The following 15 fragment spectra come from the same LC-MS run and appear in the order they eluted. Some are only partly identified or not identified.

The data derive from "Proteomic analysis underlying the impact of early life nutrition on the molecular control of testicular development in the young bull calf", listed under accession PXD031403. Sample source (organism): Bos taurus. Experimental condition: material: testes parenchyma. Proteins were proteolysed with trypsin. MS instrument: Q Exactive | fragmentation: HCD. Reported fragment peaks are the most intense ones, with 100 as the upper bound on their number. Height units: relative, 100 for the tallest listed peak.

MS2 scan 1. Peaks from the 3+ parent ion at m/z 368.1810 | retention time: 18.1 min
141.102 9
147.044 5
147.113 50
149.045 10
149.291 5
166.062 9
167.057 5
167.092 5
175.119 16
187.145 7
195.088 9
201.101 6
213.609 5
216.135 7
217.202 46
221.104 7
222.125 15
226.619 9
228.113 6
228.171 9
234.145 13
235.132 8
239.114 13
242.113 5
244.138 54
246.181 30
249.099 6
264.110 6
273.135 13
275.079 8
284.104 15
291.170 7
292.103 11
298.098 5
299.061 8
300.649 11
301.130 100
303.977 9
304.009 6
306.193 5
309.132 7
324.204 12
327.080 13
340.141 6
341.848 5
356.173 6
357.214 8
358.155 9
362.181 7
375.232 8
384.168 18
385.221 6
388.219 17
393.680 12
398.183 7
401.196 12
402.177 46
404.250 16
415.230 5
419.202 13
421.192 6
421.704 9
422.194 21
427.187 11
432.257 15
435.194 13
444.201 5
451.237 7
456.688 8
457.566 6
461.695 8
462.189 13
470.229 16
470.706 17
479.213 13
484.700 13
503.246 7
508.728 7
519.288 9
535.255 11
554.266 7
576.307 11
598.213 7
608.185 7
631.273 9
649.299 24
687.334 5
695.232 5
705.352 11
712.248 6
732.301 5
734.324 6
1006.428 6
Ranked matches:
* PYHEGSGSLR (highly likely)
Formula: C47H71N15O16
Species: Bos taurus
Peaks accounted for: y1+ (175.119) | p-H2O+++ (362.181) | y3+ (375.232) | b3+ (398.183) | y4-NH3+ (415.230) | y8++ (421.704) | y4+ (432.257) | y9++ (503.246) | y5+ (519.288) | y6+ (576.307) | y7-H2O+ (687.334) | y7+ (705.352)

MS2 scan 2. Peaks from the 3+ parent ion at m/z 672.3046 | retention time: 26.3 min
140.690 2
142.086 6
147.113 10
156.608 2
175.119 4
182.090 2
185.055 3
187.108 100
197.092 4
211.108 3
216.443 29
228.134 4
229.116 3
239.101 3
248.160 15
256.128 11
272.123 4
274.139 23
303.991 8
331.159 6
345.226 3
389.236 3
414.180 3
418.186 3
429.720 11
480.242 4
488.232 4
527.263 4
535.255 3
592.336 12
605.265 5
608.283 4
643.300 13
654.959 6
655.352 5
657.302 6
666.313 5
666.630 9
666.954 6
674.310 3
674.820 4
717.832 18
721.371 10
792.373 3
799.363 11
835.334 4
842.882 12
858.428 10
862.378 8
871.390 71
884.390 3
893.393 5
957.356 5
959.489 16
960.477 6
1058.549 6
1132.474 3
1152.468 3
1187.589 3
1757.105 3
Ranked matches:
* SK[+58.0055]GSYSC[+57.0215]EVTHEGSTVTK (more likely than not)
Peaks accounted for: y1+ (147.113) | int. EV-H2O (211.108) | int. EV (229.116) | y2+ (248.160) | b2-H2O+ (256.128) | b2+ (274.139) | b3+ (331.159) | b4+ (418.186) | y8++ (429.720) | y9++ (480.242) | y6+ (592.336) | p-H2O+++ (666.313) | p-NH3+++ (666.630) | y12++ (674.310) | y13++ (717.832) | y7+ (721.371) | y14++ (799.363) | y15++ (842.882) | y8+ (858.428) | y16-H2O++ (862.378) | y16++ (871.390) | b16++ (884.390) | b8+ (957.356) | y9+ (959.489) | y10+ (1058.549) | y11+ (1187.589)

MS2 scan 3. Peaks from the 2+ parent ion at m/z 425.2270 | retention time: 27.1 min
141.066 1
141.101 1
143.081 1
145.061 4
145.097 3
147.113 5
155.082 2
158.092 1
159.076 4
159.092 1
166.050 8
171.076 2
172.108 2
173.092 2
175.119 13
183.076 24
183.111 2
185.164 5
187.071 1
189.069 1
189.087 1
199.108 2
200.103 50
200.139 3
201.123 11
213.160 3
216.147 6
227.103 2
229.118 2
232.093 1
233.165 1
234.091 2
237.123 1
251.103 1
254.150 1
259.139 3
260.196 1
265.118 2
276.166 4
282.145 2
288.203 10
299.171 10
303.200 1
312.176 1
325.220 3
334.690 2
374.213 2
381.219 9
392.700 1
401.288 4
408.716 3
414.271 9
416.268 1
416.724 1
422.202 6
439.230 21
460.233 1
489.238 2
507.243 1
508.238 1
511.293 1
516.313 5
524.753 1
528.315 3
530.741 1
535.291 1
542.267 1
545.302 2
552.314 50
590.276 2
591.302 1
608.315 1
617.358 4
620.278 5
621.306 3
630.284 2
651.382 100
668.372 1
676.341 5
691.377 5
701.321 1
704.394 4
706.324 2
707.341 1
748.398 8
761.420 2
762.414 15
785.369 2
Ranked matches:
* TGYNPGLK (highly likely)
Formula: C38H60N10O12
Peaks accounted for: b2-H2O+ (141.066) | y1+ (147.113) | b2+ (159.076) | y2+ (260.196) | y4+ (414.271) | y5+ (528.315) | y6+ (691.377) | y7+ (748.398)

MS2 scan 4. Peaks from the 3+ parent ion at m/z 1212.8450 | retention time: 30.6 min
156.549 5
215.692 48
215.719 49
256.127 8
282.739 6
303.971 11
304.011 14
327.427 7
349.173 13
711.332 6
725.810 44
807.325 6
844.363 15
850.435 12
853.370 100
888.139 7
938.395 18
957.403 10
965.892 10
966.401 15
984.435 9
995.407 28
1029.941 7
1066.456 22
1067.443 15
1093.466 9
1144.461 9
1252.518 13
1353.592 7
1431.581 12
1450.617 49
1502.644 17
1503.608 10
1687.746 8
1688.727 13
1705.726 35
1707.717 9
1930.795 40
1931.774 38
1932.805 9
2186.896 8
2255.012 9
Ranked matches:
* AHTGLSSNSEC[+57.0215]GTEAGQGGEPGTPTGEAGPSC[+57.0215]SSASDK as its M+1 isotope (highly likely)
Formula: C141H223N45O64S2
Species: Bos taurus
Peaks accounted for: int. PGT (256.127) | y3+ (349.173) | y15++ (725.810) | b17++ (844.363) | y18++ (853.370) | y9+ (938.395) | b20++ (965.892) | y21-NH3++ (966.401) | b10+ (984.435) | y10+ (995.407) | y22-H2O++ (1029.941) | y11+ (1066.456) | y23++ (1067.443) | b23++ (1093.466) | b11+ (1144.461) | y13+ (1252.518) | b14+ (1431.581) | y15+ (1450.617) | b15+ (1502.644) | y18-H2O+ (1687.746) | y18-NH3+ (1688.727) | y18+ (1705.726) | b20+ (1930.795) | y21-NH3+ (1931.774) | y24-H2O+ (2186.896)

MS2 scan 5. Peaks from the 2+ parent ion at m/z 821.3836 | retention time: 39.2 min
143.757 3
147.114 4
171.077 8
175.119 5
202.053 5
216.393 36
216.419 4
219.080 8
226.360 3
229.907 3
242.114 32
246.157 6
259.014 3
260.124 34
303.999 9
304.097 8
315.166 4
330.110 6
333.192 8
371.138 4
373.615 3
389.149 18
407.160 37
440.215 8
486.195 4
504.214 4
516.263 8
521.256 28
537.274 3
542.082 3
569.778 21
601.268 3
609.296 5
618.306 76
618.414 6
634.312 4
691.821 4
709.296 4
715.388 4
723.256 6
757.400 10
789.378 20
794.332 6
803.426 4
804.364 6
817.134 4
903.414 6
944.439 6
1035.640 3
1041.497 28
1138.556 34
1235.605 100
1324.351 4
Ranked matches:
* STAM[+15.9949]PPPPGSSGPEWK (highly likely)
Formula: C72H108N18O24S
Species: Bos taurus
Peaks accounted for: y1+ (147.114) | b2-H2O+ (171.077) | int. AM[+15.9949] (219.080) | b3-H2O+ (242.114) | b3+ (260.124) | y2+ (333.192) | b4-H2O+ (389.149) | b4+ (407.160) | b5-CH4SO+ (440.215) | b5-H2O+ (486.195) | b5+ (504.214) | y10++ (521.256) | y11++ (569.778) | b6+ (601.268) | y12-H2O++ (609.296) | y12++ (618.306) | y13++ (691.821) | p-CH4SO++ (789.378) | y9+ (944.439) | y10+ (1041.497) | y11+ (1138.556) | y12+ (1235.605)

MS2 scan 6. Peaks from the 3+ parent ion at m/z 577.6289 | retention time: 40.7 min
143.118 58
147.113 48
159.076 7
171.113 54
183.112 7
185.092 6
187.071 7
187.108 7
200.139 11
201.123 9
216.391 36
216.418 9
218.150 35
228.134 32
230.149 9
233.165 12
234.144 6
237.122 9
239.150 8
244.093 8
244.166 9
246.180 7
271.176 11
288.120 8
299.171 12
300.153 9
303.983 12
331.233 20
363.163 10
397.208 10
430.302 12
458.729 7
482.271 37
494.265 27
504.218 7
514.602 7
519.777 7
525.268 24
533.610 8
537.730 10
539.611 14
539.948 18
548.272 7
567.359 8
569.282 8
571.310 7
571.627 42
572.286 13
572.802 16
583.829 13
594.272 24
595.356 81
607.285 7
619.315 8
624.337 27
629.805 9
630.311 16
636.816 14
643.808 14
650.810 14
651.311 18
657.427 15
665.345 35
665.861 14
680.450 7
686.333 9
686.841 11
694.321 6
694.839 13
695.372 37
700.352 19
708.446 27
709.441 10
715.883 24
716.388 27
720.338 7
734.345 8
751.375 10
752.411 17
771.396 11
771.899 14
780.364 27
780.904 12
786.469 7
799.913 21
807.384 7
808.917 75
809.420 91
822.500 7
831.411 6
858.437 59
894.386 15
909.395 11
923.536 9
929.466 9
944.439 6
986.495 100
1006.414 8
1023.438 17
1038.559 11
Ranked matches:
* VRPEIINEN[+0.9840]GNPSYK (highly likely)
* VRPEIINENGN[+0.9840]PSYK (less likely)
Formula: C75H119N21O26
Species: Bos taurus
Peaks accounted for, assuming the first: y1+ (147.113) | b2-NH3+ (239.150) | y3+ (397.208) | b4+ (482.271) | y4+ (494.265) | b9-NH3++ (525.268) | a5+ (567.359) | p-H2O+++ (571.627) | b5+ (595.356) | b11++ (619.315) | a6+ (680.450) | b6+ (708.446) | y8+ (909.395) | y9-NH3+ (1006.414) | y9+ (1023.438)

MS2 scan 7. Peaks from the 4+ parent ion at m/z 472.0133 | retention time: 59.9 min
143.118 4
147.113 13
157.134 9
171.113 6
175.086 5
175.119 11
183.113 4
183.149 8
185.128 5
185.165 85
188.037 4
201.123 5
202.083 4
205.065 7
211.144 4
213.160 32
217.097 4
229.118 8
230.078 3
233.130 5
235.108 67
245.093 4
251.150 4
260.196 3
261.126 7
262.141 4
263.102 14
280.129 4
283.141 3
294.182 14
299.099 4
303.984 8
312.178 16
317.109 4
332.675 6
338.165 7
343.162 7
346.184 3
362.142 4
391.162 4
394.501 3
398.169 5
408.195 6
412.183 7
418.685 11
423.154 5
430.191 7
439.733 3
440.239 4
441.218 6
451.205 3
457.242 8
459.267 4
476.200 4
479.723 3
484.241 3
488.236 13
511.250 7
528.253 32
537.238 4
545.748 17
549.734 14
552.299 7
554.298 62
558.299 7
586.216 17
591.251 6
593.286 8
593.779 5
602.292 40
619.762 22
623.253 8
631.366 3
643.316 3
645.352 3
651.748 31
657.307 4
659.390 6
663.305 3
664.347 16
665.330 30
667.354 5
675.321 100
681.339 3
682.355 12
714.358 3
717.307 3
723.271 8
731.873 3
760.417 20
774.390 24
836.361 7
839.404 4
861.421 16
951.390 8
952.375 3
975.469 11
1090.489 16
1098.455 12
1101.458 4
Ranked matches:
* LVPLEHGEIHTSLINGR (almost certain)
Formula: C83H137N25O25
Species: Bos taurus
Peaks accounted for: y1+ (175.119) | a2+ (185.165) | b2+ (213.160) | y3+ (346.184) | y8-H2O++ (440.239) | y4+ (459.267) | b10-H2O++ (554.298) | y15+++ (558.299) | y6+ (659.390) | y12++ (667.354) | y13++ (731.873)

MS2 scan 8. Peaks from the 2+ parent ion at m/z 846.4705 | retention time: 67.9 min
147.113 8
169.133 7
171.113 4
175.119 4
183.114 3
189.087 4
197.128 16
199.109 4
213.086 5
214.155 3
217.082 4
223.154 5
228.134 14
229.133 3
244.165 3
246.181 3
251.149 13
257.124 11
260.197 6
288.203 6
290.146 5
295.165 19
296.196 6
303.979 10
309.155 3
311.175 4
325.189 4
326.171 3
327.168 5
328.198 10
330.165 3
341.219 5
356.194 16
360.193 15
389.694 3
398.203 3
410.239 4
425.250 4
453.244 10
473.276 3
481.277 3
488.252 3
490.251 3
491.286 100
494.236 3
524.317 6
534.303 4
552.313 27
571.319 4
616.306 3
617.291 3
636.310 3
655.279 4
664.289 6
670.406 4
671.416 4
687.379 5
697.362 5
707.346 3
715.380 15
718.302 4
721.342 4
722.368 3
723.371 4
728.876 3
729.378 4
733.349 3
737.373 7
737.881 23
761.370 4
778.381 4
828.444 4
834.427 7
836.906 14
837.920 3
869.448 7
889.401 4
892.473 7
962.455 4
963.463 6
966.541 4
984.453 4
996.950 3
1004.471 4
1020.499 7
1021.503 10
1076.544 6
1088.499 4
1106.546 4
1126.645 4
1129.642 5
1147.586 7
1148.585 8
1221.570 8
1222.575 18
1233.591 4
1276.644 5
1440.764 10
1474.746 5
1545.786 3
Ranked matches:
* HLDQAAAALEPDIVVK as its M+2 isotope (about even)
Peaks accounted for: y1+ (147.113) | a2+ (223.154) | y2+ (246.181) | b2+ (251.149) | b8++ (389.694) | b4+ (494.236) | b6+ (636.310) | y6+ (670.406) | b7+ (707.346) | b8+ (778.381) | y9-NH3+ (966.541) | b10+ (1020.499) | b10+ 13C (1021.503)

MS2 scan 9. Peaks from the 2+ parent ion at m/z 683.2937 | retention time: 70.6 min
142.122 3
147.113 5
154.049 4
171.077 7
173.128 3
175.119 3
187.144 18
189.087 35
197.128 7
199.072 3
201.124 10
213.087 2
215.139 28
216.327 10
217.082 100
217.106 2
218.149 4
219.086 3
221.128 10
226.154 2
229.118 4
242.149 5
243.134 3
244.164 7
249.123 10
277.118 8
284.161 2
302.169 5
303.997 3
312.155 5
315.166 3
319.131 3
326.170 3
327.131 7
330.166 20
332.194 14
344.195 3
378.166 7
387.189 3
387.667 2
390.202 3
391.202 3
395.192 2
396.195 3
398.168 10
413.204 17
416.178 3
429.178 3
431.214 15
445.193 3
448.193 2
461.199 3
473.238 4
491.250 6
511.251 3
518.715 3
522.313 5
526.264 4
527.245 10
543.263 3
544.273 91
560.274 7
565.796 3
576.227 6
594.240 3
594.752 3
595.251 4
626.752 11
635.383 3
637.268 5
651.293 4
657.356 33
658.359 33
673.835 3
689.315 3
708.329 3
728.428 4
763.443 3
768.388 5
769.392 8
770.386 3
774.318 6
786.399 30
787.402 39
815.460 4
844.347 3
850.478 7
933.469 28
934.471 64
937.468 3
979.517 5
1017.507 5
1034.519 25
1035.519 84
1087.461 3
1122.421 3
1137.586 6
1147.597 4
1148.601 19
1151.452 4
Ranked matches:
* ITDDFHDMM[+15.9949]PK (highly likely)
* ITDDFHDM[+15.9949]MPK (less likely)
Formula: C58H88N14O20S2
Species: Bos taurus
Peaks accounted for, assuming the first: y1+ (147.113) | a2+ (187.144) | b2-H2O+ (197.128) | b2+ (215.139) | y2-H2O+ (226.154) | y2+ (244.164) | a3+ (302.169) | b3-H2O+ (312.155) | b3+ (330.166) | y6++ (387.667) | y3+ (391.202) | b4+ (445.193) | y7++ (461.199) | y8++ (518.715) | y9++ (576.227) | y10-CH4SO++ (594.752) | y10-CH4SO++ 13C (595.251) | y10++ (626.752) | y5+ (637.268) | p-CH4SO++ (651.293) | b7+ (844.347) | b9+ (1122.421) | y9+ (1151.452)

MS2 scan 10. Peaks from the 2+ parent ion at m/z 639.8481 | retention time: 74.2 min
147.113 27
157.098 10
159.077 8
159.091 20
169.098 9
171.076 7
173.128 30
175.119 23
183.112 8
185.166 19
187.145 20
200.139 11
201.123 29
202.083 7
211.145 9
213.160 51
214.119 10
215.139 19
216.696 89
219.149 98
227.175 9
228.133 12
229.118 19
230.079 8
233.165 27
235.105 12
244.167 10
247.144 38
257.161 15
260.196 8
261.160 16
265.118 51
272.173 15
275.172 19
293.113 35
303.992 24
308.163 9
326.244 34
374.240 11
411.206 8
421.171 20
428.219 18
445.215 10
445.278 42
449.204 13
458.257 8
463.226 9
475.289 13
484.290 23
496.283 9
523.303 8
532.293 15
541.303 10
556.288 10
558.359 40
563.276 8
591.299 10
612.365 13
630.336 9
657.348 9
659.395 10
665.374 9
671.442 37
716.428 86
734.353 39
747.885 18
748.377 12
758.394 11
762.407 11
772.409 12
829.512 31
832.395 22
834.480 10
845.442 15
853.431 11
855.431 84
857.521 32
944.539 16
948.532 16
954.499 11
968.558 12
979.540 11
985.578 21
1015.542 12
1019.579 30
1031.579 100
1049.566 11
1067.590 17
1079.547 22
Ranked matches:
* YEQWIIAVQK as its M+1 isotope (almost certain)
Formula: C61H92N14O16
Peaks accounted for: y1+ (147.113) | Imm-W (159.091) | y2-H2O+ (257.161) | a2+ (265.118) | y2+ (275.172) | b2+ (293.113) | y3+ (374.240) | b3+ (421.171) | y4+ (445.278) | y5+ (558.359) | p-H2O++ (630.336) | y6+ (671.442) | y7+ (857.521) | y8-NH3+ (968.558) | y8+ (985.578)

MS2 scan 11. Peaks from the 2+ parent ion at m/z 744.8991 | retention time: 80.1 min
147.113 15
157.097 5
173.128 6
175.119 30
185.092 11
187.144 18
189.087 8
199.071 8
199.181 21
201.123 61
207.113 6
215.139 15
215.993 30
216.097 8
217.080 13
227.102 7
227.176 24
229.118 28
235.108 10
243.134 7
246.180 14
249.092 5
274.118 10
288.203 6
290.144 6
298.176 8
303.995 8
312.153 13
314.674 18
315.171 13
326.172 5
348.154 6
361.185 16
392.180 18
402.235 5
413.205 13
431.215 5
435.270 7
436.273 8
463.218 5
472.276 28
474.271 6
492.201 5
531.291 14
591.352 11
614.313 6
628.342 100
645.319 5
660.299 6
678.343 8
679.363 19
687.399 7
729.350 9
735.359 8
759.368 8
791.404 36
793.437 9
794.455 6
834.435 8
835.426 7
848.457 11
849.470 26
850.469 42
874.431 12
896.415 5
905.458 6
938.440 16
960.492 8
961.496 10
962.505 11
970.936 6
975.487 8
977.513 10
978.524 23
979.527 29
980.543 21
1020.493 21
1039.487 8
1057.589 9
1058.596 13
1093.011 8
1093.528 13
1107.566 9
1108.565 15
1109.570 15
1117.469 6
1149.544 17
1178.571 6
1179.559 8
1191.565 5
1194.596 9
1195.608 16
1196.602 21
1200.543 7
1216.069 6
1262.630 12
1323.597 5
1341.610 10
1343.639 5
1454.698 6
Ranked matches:
* ILIEN[+0.9840]ANEPSIFK (more likely than not)
* ILIENAN[+0.9840]EPSIFK (less likely)
Peaks accounted for, assuming the first: y1+ (147.113) | a2+ (199.181) | b2+ (227.176) | y5+ (591.352) | y12-H2O++ (679.363) | y7+ (834.435) | y8+ (905.458) | y9+ (1020.493) | y10+ (1149.544) | b11+ (1195.608) | b11+ 13C (1196.602) | y11+ (1262.630)

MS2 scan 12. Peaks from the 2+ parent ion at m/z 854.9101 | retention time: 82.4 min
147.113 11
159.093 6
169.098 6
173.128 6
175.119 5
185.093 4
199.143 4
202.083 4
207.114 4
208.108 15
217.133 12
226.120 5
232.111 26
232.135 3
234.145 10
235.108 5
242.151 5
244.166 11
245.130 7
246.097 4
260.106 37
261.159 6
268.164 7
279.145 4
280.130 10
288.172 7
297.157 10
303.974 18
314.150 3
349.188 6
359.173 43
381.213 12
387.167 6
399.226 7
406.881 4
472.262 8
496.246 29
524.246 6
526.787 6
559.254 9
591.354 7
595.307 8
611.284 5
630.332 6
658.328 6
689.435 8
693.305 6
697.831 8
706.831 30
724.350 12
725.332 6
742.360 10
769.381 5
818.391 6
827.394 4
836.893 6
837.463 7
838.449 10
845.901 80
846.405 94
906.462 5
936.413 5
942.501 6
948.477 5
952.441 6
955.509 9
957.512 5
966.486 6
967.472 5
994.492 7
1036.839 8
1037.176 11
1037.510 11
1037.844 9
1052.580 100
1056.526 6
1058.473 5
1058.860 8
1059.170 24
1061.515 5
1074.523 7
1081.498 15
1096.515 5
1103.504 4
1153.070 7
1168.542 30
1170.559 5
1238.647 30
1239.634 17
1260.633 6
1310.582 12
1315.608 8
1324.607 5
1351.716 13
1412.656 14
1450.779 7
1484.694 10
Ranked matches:
* QPAPFSDEIEVDFSK (almost certain)
Formula: C77H113N17O27
Species: Bos taurus
Peaks accounted for: y1+ (147.113) | b2-H2O+ (208.108) | b2+ (226.120) | y2+ (234.145) | b3-H2O+ (279.145) | b3-NH3+ (280.130) | b3+ (297.157) | y3+ (381.213) | y4+ (496.246) | b5-NH3+ (524.246) | y5+ (595.307) | b6-NH3+ (611.284) | y12-H2O++ (697.831) | y12++ (706.831) | y6+ (724.350) | b7-H2O+ (725.332) | y13++ (742.360) | p-H2O++ (845.901) | p-NH3++ (846.405) | y8-H2O+ (948.477) | y8+ (966.486) | y9+ (1081.498) | b10-H2O+ (1096.515) | y10+ (1168.542) | b12-H2O+ (1310.582) | y11+ (1315.608) | y12+ (1412.656)

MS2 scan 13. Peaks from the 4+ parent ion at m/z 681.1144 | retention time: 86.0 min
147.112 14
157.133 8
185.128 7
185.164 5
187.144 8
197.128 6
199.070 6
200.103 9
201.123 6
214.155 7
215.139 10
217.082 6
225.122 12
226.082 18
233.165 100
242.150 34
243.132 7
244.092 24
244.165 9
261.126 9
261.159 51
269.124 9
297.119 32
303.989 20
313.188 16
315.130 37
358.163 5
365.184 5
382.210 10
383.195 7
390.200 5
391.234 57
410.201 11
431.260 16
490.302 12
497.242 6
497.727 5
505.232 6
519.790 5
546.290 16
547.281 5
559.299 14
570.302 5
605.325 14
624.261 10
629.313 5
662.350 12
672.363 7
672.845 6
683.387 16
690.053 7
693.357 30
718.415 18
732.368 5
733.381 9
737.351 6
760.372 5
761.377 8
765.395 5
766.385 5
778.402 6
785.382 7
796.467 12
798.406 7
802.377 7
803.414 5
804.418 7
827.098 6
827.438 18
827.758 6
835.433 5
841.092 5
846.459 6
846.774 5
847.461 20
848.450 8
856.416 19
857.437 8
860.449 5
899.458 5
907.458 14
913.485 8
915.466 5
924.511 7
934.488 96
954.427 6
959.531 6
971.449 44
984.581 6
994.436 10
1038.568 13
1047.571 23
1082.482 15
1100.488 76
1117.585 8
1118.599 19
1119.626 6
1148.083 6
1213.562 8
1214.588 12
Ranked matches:
* LQALTGDEGRVSVENINQLLQSAHK as its M+1 isotope (highly likely)
Formula: C115H194N36O40
Species: Bos taurus
Peaks accounted for: y1+ (147.112) | a2+ (214.155) | b2-NH3+ (225.122) | b2+ (242.150) | b3+ (313.188) | y9++ (519.790) | y5+ (570.302) | b12-H2O++ (605.325) | y6+ (683.387) | b15++ (785.382) | y7+ (796.467) | y22+++ (803.414) | y23+++ (827.098) | y23+++ 13C (827.438) | y8+ (924.511) | y9+ (1038.568) | y21++ (1148.083)

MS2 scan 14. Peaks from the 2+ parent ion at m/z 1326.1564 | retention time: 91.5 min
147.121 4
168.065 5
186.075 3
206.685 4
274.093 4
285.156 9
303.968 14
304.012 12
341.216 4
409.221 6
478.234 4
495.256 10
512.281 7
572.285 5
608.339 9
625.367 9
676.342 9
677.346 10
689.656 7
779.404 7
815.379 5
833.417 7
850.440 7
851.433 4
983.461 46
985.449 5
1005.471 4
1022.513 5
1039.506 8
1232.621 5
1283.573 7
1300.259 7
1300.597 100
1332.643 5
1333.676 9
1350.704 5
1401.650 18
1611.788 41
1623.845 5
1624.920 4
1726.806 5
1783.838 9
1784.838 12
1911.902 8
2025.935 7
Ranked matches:
* GNILNLNGAGDPLTPGYPANEYAYR as its M+1 isotope (almost certain)
Formula: C118H176N32O38
Species: Bos taurus
Peaks accounted for: b3+ (285.156) | y3+ (409.221) | b5-NH3+ (495.256) | b5+ (512.281) | y4+ (572.285) | b6-NH3+ (608.339) | b6+ (625.367) | b8-NH3+ (779.404) | y6+ (815.379) | b9-NH3+ (850.440) | y8+ (983.461) | b13-NH3+ (1232.621) | y11-NH3+ (1283.573) | y11+ (1300.597) | b14-NH3+ (1333.676) | b14+ (1350.704) | y12+ (1401.650) | y14+ (1611.788) | y15+ (1726.806) | y16+ (1783.838) | y16+ 13C (1784.838) | y18+ (1911.902) | y19+ (2025.935)

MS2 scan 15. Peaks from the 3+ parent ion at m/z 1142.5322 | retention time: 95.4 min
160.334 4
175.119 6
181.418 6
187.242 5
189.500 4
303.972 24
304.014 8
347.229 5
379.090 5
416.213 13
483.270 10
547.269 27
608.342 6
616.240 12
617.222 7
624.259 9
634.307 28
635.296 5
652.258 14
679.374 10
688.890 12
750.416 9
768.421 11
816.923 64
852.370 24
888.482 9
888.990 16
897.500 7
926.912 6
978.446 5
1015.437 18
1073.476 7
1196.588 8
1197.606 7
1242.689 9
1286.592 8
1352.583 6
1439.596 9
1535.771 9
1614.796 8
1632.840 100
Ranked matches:
* VSQTPIAAGTGPNFSLSDLESSSYYSMSP[+15.9949]GAMR as its M+1 isotope (more likely than not)
* VSQTPIAAGTGPNFSLSDLESSSYYSMSPGAM[+15.9949]R as its M+1 isotope (less likely)
Species: Bos taurus
Peaks accounted for, assuming the first: y1+ (175.119) | b4+ (416.213) | y5+ (547.269) | b6-H2O+ (608.342) | y11-H2O++ (624.259) | y6+ (634.307) | b7-H2O+ (679.374) | b8-H2O+ (750.416) | b8+ (768.421) | y8+ (852.370) | y9+ (1015.437) | y12+ (1352.583) | y13+ (1439.596)